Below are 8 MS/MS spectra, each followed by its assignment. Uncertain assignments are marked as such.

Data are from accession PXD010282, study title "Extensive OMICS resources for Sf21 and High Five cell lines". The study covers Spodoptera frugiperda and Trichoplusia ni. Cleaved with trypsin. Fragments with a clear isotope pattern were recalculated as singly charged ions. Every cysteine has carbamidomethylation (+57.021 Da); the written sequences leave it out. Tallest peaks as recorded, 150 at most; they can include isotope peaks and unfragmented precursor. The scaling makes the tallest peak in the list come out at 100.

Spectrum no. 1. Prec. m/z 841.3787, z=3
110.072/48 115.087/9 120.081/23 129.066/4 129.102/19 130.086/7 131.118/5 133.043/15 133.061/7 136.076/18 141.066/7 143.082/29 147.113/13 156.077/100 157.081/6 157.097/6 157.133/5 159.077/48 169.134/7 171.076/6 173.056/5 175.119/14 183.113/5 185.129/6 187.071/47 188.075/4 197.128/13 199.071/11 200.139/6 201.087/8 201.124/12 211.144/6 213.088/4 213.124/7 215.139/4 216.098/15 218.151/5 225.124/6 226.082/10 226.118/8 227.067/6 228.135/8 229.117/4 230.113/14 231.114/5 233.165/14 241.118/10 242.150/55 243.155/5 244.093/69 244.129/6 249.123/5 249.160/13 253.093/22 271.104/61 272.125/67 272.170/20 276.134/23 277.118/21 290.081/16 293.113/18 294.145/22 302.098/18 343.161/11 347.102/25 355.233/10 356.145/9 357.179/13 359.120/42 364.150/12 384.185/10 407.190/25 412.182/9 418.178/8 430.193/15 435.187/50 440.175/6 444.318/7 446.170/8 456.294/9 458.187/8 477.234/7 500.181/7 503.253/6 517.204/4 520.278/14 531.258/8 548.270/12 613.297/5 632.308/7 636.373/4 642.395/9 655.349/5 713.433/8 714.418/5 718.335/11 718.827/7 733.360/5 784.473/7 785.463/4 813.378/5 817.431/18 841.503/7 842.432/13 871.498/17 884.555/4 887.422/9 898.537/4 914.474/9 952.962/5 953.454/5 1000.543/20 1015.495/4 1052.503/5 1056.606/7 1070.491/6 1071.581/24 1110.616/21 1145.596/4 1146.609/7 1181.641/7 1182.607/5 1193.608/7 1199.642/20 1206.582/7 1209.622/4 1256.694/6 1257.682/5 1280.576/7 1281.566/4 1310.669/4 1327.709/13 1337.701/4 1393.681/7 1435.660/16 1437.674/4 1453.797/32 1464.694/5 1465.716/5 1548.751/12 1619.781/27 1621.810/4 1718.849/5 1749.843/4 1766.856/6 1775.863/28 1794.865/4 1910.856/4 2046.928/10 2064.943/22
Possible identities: {"DADGVCEGVAIGGDRYPGTTFIDH": 0.99}
Bonds covered: 18 of 23
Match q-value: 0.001
Order not shown by the fragments: D1-A2, G12-D14, R15-Y16, P17-G18
Annotated peaks: 156.077 = y1 +H, 271.104 = y2 +D, 384.185 = y3 +I, 531.258 = y4 +F, 632.308 = y5 +T, 733.360 = y6 +T, 887.422 = y8 +PG, 1206.582 = y10 +RY, 1435.660 = y13 +GGD, 718.335 = y13 2+, 1548.751 = y14 +I, 1619.781 = y15 +A, 1718.849 = y16 +V, 1775.863 = y17 +G, 952.962 = y18 2+ +E, 2064.943 = y19 +C, 187.071 = b2 +DA, 302.098 = b3 +D, 359.120 = b4 +G, 458.187 = b5 +V, 253.093 = y2-H2O, 2046.928 = y19-H2O, 440.175 = b5-H2O, 159.077 = a2, 430.193 = a5, 228.135 = int GVA, 242.150 = int AIG, 244.093 = int ADG, 272.125 = int DGV, 343.161 = int ADGV, 347.102 = int CEG, 357.179 = int EGVA, 407.190 = int GTTF, 446.170 = int GVCE, 477.234 = int TFID, 110.072 = imm(H), 120.081 = imm(F), 133.043 = imm(C(cam)), 136.076 = imm(Y), 157.081 = y1 13C, 188.075 = b2 13C, 243.155 = int AIG 13C

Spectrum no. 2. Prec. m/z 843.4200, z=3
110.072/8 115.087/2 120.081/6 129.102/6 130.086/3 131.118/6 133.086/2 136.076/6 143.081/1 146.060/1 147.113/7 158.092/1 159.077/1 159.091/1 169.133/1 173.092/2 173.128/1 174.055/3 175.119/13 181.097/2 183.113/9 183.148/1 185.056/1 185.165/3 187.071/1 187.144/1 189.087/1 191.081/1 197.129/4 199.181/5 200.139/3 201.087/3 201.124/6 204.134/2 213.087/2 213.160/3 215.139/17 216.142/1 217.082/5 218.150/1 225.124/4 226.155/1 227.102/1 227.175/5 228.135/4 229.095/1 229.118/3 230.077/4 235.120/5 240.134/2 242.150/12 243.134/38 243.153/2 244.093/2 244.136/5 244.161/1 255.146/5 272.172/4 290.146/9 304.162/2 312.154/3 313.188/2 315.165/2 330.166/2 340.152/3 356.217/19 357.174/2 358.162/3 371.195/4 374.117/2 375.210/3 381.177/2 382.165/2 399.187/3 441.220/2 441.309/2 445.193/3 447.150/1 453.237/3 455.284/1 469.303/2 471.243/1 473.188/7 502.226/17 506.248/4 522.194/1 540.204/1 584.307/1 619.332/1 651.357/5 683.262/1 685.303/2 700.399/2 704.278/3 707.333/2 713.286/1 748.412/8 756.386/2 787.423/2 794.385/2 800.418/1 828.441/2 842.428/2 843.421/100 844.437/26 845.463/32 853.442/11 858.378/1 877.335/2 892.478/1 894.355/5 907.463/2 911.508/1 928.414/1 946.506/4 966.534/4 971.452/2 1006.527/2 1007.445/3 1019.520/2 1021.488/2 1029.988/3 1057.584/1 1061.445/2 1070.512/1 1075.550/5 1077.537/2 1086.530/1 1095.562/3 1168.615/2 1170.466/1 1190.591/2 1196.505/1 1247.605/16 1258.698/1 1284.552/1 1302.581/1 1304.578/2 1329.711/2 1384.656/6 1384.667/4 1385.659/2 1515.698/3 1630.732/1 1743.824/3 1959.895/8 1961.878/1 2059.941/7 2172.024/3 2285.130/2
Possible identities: {"LELLVSELDMHGDETPPPIHER at M+1": 0.99}
Bonds covered: 18 of 21
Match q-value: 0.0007
Order not shown by the fragments: L1-E2, S6-E7, P18-I19
Annotated peaks: 175.119 = y1 +R, 304.162 = y2 +E, 441.220 = y3 +H, 651.357 = y5 +PI, 748.412 = y6 +P, 845.463 = y7 +P, 946.506 = y8 +T, 1075.550 = y9 +E, 1190.591 = y10 +D, 1247.605 = y11 +G, 1384.656 = y12 +H, 1515.698 = y13 +M, 1630.732 = y14 +D, 1743.824 = y15 +L, 1959.895 = y17 +SE, 1029.988 = y18 2+ +V, 2172.024 = y19 +L, 1086.530 = y19 2+, 2285.130 = y20 +L, 243.134 = b2 +LE, 356.217 = b3 +L, 469.303 = b4 +L, 158.092 = y1-NH3, 828.441 = y7-NH3, 928.414 = y16-NH3 2+, 971.452 = y17-H2O 2+, 225.124 = b2-H2O, 215.139 = a2, 441.309 = a4, 185.165 = int LV-CO, 189.087 = int SE-CO, 199.181 = int LL-CO, 201.124 = int LD-CO, 213.160 = int LV, 217.082 = int SE, 227.175 = int LL, 229.118 = int LD, 312.154 = int SEL-H2O, 330.166 = int SEL, 340.152 = int ELD-H2O, 358.162 = int ELD, 445.193 = int SELD, 455.284 = int ELLV, 110.072 = imm(H), 216.142 = a2 13C, 244.136 = b2 13C, 1385.659 = y12 13C

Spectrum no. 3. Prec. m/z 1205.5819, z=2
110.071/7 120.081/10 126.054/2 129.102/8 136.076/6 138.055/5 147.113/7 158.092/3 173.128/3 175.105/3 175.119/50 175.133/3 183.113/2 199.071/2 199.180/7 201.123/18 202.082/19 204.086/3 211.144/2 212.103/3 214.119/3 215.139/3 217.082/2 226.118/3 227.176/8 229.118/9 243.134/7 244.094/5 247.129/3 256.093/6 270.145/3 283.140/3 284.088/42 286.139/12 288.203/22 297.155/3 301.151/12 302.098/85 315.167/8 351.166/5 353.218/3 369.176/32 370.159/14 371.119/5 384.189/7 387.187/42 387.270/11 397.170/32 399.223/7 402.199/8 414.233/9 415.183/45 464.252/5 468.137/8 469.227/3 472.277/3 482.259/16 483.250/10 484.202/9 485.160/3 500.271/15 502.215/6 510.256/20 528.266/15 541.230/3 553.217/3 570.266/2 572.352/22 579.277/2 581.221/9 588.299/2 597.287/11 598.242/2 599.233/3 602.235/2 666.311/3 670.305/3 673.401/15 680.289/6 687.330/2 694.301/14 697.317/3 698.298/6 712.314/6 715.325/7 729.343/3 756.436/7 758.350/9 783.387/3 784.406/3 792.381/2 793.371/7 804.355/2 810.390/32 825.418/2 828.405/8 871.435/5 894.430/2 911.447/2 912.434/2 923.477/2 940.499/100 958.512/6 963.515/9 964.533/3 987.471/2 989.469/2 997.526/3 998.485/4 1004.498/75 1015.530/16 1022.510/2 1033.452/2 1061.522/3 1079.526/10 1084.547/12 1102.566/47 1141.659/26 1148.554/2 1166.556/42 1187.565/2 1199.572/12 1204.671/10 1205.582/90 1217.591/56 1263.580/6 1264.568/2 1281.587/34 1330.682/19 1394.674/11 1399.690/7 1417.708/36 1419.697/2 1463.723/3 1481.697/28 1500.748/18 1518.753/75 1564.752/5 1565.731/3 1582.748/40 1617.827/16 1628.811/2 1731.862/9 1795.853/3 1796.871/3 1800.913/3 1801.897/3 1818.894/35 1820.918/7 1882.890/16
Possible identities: {"EGDLISNVTSIDSGW(ox)M(ox)TGQVLR": 0.75}
Annotated peaks: 175.119 = y1 +R, 288.203 = y2 +L, 387.270 = y3 +V, 572.352 = y5 +GQ, 673.401 = y6 +T, 1022.510 = y8 +W(ox)M(ox), 1079.526 = y9 +G, 1166.556 = y10 +S, 1281.587 = y11 +D, 1394.674 = y12 +I, 1481.697 = y13 +S, 1582.748 = y14 +T, 1795.853 = y16 +NV, 1882.890 = y17 +S, 998.485 = y18 2+ +I, 302.098 = b3 +EGD, 415.183 = b4 +L, 528.266 = b5 +I, 729.343 = b7 +SN, 828.405 = b8 +V, 158.092 = y1-NH3, 756.436 = y7-CH4SO, 958.512 = y8-CH4SO, 1004.498 = y8-H2O, 1015.530 = y9-CH4SO, 1061.522 = y9-H2O, 1102.566 = y10-CH4SO, 1148.554 = y10-H2O, 1217.591 = y11-CH4SO, 1263.580 = y11-H2O, 1264.568 = y11-NH3, 1330.682 = y12-CH4SO, 1417.708 = y13-CH4SO, 1518.753 = y14-CH4SO, 1564.752 = y14-H2O, 1565.731 = y14-NH3, 1617.827 = y15-CH4SO, 1731.862 = y16-CH4SO, 1818.894 = y17-CH4SO, 284.088 = b3-H2O, 397.170 = b4-H2O, 510.256 = b5-H2O, 597.287 = b6-H2O, 712.314 = b7-NH3, 810.390 = b8-H2O, 911.447 = b9-H2O, 912.434 = b9-NH3, 387.187 = a4, 500.271 = a5, 1205.582 = parent 2+, 173.128 = int IS-CO, 183.113 = int IS-H2O, 199.180 = int LI-CO, 201.123 = int IS, 202.082 = int SN, 214.119 = int NV, 227.176 = int LI, 229.118 = int DL, 283.140 = int SNV-H2O, 286.139 = int GDL, 297.155 = int ISN-H2O, 301.151 = int SNV, 315.167 = int ISN, 399.223 = int GDLI, 402.199 = int SNVT, 414.233 = int ISNV, 1796.871 = y16 13C

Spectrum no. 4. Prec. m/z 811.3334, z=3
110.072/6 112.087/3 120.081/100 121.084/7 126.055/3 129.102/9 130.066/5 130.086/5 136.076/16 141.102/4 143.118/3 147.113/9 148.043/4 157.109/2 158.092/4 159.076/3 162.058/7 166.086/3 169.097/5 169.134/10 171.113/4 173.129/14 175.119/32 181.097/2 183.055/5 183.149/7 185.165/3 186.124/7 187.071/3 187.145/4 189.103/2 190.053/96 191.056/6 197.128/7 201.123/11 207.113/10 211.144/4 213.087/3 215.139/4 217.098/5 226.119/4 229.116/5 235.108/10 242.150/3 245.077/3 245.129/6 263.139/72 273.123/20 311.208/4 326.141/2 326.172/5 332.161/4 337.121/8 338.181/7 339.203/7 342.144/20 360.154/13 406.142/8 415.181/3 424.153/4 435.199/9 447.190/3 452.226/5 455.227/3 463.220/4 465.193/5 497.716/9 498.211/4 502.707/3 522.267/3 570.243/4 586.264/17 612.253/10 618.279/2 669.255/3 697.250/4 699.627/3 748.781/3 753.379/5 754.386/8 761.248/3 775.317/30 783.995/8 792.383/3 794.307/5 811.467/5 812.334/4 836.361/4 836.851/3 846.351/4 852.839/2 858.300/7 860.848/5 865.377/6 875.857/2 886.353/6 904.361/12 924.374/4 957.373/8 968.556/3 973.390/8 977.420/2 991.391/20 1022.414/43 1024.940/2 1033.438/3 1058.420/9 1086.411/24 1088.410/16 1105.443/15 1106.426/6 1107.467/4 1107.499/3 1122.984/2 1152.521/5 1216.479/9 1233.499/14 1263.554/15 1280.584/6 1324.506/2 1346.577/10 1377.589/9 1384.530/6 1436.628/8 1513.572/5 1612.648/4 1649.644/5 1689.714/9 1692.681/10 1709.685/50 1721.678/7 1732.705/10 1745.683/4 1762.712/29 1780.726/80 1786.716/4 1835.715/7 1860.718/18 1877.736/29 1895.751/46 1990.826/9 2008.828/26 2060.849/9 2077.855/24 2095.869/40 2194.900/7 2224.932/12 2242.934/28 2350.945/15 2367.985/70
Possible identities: {"M(ox)FS(ph)IDAPVEIQNSEYCNYR": 0.80}
Annotated peaks: 175.119 = y1 +R, 338.181 = y2 +Y, 452.226 = y3 +N, 612.253 = y4 +C, 775.317 = y5 +Y, 904.361 = y6 +E, 991.391 = y7 +S, 1105.443 = y8 +N, 1233.499 = y9 +Q, 1346.577 = y10 +I, 836.361 = y13 2+ +PVE, 761.248 = b6, 858.300 = b7 +P, 957.373 = b8 +V, 1086.411 = b9 +E, 157.109 = y1-H2O, 158.092 = y1-NH3, 435.199 = y3-NH3, 886.353 = y6-H2O, 973.390 = y7-H2O, 1088.410 = y8-NH3, 1216.479 = y9-NH3, 977.420 = y16-NH3 2+, 794.307 = b7-CH4SO, 1022.414 = b9-CH4SO, 1263.554 = b11-CH4SO, 1058.420 = a9, 326.172 = int PVE, 112.087 = imm(R-NH3), 120.081 = imm(F), 136.076 = imm(Y), 121.084 = imm(F) 13C

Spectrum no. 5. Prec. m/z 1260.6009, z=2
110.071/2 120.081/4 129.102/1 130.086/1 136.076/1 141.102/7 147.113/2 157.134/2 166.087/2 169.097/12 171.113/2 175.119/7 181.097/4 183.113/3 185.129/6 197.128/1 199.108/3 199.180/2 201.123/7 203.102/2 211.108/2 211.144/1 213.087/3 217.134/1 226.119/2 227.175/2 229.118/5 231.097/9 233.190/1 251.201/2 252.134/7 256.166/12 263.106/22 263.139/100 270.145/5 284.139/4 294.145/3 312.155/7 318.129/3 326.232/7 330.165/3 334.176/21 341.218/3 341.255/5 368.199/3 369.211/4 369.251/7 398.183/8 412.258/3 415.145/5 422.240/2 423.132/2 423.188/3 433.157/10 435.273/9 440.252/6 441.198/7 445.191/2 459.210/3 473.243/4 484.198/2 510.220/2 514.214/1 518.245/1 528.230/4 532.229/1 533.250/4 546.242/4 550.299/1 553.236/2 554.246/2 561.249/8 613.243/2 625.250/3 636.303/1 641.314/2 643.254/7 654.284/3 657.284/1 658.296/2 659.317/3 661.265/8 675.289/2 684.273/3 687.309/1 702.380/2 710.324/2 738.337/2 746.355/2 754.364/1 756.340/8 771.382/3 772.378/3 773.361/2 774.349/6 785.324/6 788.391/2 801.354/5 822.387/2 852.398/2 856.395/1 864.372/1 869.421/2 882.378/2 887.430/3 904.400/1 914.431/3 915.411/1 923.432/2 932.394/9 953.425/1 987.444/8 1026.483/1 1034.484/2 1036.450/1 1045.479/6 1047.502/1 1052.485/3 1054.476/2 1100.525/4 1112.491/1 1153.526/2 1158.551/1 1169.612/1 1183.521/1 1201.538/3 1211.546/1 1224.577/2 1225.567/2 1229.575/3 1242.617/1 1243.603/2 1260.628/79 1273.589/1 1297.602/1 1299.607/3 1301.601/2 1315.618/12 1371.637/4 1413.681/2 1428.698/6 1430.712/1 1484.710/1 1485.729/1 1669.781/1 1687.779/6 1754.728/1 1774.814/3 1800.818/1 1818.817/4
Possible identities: {"EVTESDIIFTAETHNMPTAVAPF": 0.99}
Bonds covered: 12 of 22
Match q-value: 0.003
Order not shown by the fragments: E1-V2, F9-N15, P17-V20
Annotated peaks: 166.087 = y1 +F, 263.139 = y2 +P, 334.176 = y3 +A, 702.380 = y7, 229.118 = b2 +EV, 330.165 = b3 +T, 459.210 = b4 +E, 546.242 = b5 +S, 661.265 = b6 +D, 774.349 = b7 +I, 887.430 = b8 +I, 1687.779 = b15, 1818.817 = b16 +M, 211.108 = b2-H2O, 312.155 = b3-H2O, 441.198 = b4-H2O, 528.230 = b5-H2O, 643.254 = b6-H2O, 756.340 = b7-H2O, 869.421 = b8-H2O, 1669.781 = b15-H2O, 1800.818 = b16-H2O, 201.123 = a2, 518.245 = a5, 746.355 = a7, 252.134 = int PTA-H2O, 270.145 = int PTA, 318.129 = int TES, 369.211 = int PTAV, 433.157 = int TESD, 440.252 = int PTAVA, 445.191 = int ESDI, 484.198 = int THNM, 110.071 = imm(H), 120.081 = imm(F)

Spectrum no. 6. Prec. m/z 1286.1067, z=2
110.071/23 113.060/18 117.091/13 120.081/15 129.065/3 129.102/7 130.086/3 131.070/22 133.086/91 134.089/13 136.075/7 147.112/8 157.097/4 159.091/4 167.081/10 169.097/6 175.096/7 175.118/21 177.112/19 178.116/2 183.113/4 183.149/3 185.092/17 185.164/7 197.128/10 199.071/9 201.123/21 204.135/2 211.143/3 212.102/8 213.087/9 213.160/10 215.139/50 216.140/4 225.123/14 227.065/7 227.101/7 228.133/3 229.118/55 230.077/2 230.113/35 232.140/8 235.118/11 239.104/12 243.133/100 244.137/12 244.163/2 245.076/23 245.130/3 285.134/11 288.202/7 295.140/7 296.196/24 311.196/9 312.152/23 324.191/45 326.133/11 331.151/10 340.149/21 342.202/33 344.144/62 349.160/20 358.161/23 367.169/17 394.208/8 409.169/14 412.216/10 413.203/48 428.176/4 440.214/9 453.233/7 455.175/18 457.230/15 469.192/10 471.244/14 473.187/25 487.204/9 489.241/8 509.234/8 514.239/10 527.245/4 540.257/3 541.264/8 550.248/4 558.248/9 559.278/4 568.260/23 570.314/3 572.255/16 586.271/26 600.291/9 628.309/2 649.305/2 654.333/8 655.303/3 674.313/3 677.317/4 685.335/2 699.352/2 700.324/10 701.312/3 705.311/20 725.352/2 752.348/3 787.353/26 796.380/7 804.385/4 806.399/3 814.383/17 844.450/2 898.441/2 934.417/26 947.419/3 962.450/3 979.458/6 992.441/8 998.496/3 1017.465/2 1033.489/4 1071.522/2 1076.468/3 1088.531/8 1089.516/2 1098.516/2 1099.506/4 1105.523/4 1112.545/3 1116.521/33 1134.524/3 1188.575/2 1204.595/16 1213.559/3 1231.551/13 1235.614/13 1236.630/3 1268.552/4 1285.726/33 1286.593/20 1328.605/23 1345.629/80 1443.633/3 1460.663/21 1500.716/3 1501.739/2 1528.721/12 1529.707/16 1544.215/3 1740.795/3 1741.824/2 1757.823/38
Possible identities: {"ELVEDLDPSIDPNTVFSWFHPN": 0.99}
Bonds covered: 16 of 21
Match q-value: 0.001
Order not shown by the fragments: E1-L2, P8-I10, P12-N13, P21-N22
Annotated peaks: 230.113 = y2 +PN, 367.169 = y3 +H, 514.239 = y4 +F, 700.324 = y5 +W, 787.353 = y6 +S, 934.417 = y7 +F, 1033.489 = y8 +V, 1134.524 = y9 +T, 1345.629 = y11 +PN, 1460.663 = y12 +D, 1757.823 = y15 +PSI, 243.133 = b2 +EL, 342.202 = b3 +V, 471.244 = b4 +E, 586.271 = b5 +D, 699.352 = b6 +L, 814.383 = b7 +D, 212.102 = y2-H2O, 213.087 = y2-NH3, 349.160 = y3-H2O, 1116.521 = y9-H2O, 1231.551 = y10-NH3, 1328.605 = y11-NH3, 1443.633 = y12-NH3, 1740.795 = y15-NH3, 225.123 = b2-H2O, 324.191 = b3-H2O, 453.233 = b4-H2O, 568.260 = b5-H2O, 215.139 = a2, 157.097 = int PS-CO, 167.081 = int PS-H2O, 183.113 = int SI-H2O, 185.092 = int PS, 185.164 = int LV-CO, 201.123 = int SI, 213.160 = int LV, 227.065 = int ED-H2O, 229.118 = int VE, 235.118 = int HP, 245.076 = int ED, 285.134 = int FH, 326.133 = int VED-H2O, 340.149 = int EDL-H2O, 344.144 = int VED, 358.161 = int EDL, 412.216 = int PNTV, 413.203 = int LDPS, 428.176 = int DPNT, 440.214 = int IDPN, 457.230 = int LVED, 473.187 = int EDLD, 558.248 = int SWFH, 110.071 = imm(H), 120.081 = imm(F), 159.091 = imm(W), 216.140 = a2 13C, 244.137 = b2 13C

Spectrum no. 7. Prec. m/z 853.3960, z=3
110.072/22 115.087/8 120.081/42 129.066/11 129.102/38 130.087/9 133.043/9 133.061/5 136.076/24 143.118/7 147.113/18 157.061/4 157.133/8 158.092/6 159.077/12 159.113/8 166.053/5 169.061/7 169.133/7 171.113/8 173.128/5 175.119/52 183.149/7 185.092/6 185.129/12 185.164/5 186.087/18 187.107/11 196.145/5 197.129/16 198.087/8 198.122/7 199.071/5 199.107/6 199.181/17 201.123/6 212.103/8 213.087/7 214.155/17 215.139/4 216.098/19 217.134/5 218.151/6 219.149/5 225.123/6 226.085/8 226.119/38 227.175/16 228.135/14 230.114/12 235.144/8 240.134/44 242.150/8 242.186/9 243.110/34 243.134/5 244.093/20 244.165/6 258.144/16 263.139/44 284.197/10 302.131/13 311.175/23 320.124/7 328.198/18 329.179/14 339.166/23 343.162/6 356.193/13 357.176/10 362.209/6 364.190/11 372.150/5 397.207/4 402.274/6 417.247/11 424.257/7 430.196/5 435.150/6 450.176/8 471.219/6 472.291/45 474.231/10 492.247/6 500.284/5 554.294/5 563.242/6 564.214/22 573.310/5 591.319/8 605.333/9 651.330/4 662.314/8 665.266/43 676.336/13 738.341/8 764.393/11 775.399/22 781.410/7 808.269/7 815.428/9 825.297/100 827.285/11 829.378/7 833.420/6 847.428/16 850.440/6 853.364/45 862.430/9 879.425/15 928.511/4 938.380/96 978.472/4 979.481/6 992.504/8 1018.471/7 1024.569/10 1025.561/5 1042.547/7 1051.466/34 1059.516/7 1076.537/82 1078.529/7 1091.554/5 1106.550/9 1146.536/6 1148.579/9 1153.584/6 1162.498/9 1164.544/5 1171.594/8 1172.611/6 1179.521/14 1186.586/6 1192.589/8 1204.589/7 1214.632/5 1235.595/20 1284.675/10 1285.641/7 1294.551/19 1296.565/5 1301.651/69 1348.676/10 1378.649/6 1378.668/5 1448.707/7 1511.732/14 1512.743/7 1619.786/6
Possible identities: {"LKDN(deam)GFVSSQSVDQLLCTNCDR at M+1": 0.90}
Bonds covered: 14 of 21
Order not shown by the fragments: L1-K2, D3-F6, S9-S11, C20-D21
Annotated peaks: 175.119 = y1 +R, 450.176 = y3 +CD, 564.214 = y4 +N, 665.266 = y5 +T, 825.297 = y6 +C, 938.380 = y7 +L, 1051.466 = y8 +L, 1179.521 = y9 +Q, 1294.551 = y10 +D, 242.186 = b2 +LK, 676.336 = b6, 775.399 = b7 +V, 862.430 = b8 +S, 1164.544 = b11 +SQS, 1378.649 = b13 +VD, 1619.786 = b15 +QL, 158.092 = y1-NH3, 808.269 = y6-NH3, 1162.498 = y9-NH3, 1059.516 = b10-H2O, 1146.536 = b11-H2O, 320.124 = int N(deam)GF, 343.162 = int VDQ, 357.176 = int DQL, 430.196 = int QSVD, 435.150 = int DN(deam)GF, 120.081 = imm(F), 133.043 = imm(C(cam))

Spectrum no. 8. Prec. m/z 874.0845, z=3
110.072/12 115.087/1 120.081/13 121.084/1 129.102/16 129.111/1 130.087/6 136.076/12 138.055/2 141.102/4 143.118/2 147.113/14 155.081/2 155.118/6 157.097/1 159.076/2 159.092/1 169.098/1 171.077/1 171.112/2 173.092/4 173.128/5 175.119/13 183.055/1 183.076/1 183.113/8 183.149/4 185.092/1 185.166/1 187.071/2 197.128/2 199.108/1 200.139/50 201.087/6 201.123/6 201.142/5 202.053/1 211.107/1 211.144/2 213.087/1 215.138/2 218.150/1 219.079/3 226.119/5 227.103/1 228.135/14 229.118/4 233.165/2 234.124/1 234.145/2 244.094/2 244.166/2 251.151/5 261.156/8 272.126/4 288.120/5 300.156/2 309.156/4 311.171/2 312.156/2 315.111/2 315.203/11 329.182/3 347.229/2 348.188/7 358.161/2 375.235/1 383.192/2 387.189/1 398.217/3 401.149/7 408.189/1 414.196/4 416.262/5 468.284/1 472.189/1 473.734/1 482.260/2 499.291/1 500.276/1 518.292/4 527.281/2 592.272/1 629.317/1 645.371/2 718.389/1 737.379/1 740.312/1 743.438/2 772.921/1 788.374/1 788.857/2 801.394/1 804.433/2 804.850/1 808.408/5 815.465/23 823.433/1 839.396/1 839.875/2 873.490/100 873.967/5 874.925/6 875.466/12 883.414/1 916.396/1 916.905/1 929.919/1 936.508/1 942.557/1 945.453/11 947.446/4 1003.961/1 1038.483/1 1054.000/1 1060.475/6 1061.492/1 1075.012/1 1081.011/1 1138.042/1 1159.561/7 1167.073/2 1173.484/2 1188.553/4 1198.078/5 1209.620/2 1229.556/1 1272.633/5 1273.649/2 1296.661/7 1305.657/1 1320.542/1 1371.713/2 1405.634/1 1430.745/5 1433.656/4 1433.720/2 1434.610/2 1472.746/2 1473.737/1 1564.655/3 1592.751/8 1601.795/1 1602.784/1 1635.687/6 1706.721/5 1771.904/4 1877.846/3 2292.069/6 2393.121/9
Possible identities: {"NITGEVIEGDTGGPEGAAVPSLGLSNK, carrying a calcium ion in place of two protons (+37.947 Da) at an undetermined site": 0.40}
Annotated peaks: 147.113 = y1 +K, 261.156 = y2 +N, 348.188 = y3 +S, 518.292 = y5 +GL, 815.465 = y8 +PSL, 1592.751 = y17, 2292.069 = y24, 2393.121 = y25 +T, 228.135 = b2 +NI, 329.182 = b3 +T, 1564.655 = b16, 1635.687 = b17 +A, 1706.721 = b18 +A, 129.102 = y1-H2O, 130.087 = y1-NH3, 788.374 = y17-NH3 2+, 1188.553 = y25-NH3 2+, 211.107 = b2-NH3, 311.171 = b3-H2O, 312.156 = b3-NH3, 200.139 = a2, 288.120 = int TGE, 300.156 = int IEG, 387.189 = int TGEV, 468.284 = int PSLGL, 201.142 = a2 13C